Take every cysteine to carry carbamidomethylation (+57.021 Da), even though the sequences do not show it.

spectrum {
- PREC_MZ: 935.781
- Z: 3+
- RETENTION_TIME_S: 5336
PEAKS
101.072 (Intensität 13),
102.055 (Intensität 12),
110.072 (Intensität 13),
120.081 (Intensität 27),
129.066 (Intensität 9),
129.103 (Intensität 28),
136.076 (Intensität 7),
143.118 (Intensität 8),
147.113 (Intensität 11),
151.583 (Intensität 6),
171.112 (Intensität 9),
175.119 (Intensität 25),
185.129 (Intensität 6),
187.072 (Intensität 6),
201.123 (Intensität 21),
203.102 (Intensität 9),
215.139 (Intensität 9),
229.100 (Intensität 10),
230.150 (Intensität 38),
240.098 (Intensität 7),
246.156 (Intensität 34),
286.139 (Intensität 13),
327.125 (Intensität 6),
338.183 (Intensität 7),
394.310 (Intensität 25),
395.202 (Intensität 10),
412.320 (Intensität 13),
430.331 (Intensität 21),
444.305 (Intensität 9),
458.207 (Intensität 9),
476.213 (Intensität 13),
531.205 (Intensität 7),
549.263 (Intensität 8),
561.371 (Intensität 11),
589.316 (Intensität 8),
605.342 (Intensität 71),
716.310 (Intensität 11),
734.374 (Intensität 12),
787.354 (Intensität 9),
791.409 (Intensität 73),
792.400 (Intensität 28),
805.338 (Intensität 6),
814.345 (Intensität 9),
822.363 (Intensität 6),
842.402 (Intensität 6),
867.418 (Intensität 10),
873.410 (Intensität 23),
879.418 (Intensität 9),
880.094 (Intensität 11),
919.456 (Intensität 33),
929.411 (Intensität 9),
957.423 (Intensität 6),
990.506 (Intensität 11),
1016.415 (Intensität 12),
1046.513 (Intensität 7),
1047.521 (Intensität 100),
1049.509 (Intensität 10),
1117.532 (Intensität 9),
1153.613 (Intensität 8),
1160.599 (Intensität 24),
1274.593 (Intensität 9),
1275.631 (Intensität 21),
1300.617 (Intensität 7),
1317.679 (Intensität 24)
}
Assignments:
- 175.12: y1
- 338.18: y2
- 395.20: y3
- 605.34: y5
- 734.37: y6
- 791.41: y7
- 919.46: y8
- 990.51: y9
- 1047.52: y10
- 1160.60: y11
- 1275.63: y12
- 716.31: b6
- 203.10: a2
- 286.14: internal-DLG
- 101.07: Imm-Q
- 102.06: Imm-E
- 136.08: Imm-Y
Shortlist: {"TEPMAWNETADLGLDIGAQGEPLGYR as its M+1 isotope": "90%"}
Source protein: Catenin beta-1 (CTNNB1, P35222); Position in protein: 685-710; Species: Homo sapiens; Observed mass: 2804.321 Da (M+1 peak)

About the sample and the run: Sample origin: Homo sapiens. Cleavage enzyme: trypsin. Precursors were fragmented using HCD.